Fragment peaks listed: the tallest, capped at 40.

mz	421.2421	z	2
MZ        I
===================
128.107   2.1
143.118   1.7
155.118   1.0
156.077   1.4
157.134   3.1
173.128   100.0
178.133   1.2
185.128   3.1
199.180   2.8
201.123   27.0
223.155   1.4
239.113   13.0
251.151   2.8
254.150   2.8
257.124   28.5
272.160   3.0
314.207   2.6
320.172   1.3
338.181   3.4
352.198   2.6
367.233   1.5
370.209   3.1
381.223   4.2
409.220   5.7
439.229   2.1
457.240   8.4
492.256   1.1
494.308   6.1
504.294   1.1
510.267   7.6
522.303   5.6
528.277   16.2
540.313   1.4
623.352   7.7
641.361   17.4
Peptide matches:
  SLLASLHT (firm)
PTMs: none | Formula: C37H64N10O12 | Cleavages seen: 5 of 7 | Measured neutral mass: 840.470 Da | Specificity: one end was not made by the enzyme | Residues the ladder does not order: S1-L2, H7-T8
Peak labels: {"internal LA-CO": 157.134, "a2": 173.128, "internal LA": 185.128, "b2": 201.123, "internal LH-CO": 223.155, "y2-H2O": 239.113, "internal LH": 251.151, "internal LAS-H2O": 254.150, "y2": 257.124, "internal LAS": 272.160, "b3": 314.207, "internal SLH-H2O": 320.172, "internal SLH": 338.181, "y3-H2O": 352.198, "b4-H2O": 367.233, "y3": 370.209, "internal ASLH": 409.220, "y4-H2O": 439.229, "y4": 457.240, "y5-H2O": 510.267, "y5": 528.277, "y6-H2O": 623.352, "y6": 641.361}

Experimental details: Protein digestion was performed with trypsin. Instrument = Orbitrap Exploris 480; fragmentation = HCD.